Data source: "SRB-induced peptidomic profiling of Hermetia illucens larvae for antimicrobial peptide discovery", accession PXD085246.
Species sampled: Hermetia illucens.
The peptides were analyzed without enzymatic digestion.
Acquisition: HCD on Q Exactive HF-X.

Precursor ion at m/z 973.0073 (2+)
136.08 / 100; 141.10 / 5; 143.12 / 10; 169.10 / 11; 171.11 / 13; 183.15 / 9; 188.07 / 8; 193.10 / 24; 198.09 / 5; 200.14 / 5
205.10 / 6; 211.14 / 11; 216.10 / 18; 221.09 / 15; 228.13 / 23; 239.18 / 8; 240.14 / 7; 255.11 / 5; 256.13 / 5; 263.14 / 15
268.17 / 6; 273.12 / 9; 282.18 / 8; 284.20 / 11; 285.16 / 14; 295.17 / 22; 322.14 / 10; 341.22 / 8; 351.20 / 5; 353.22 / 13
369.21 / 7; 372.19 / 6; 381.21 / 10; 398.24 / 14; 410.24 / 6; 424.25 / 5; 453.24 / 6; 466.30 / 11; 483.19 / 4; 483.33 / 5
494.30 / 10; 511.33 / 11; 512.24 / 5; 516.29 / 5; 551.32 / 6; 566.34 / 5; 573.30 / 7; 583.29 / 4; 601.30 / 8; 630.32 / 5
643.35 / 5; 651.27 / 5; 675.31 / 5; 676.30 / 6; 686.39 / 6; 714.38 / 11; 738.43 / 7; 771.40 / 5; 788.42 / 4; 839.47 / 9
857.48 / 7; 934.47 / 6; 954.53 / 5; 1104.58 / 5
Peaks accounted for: 136.08: imm(Y), 143.12: a2, 171.11: b2, 255.11: NTG-H2O internal, 273.12: NTG internal, 284.20: b3, 285.16: NLG internal, 295.17: y2, 322.14: TGY internal, 341.22: LLN internal, 372.19: SGLN internal, 381.21: b4-NH3, 398.24: b4, 453.24: y4, 483.33: a5, 494.30: b5-NH3, 511.33: b5, 551.32: b6-NH3, 714.38: b7-NH3, 771.40: b8-NH3, 788.42: b8, 934.47: b9-NH3, 1104.58: b11-NH3
Sequence: GLLNLGYGYGISGLNTGYL
Posterior probability: 0.90
Alternative assignments: n/a
Calculated monoisotopic mass: 1943.9993 Da
Share of listed intensity explained: 47%
Cleavages seen: 7 of 18
Species: Hermetia illucens
Precursor neutral mass: 1944.000 Da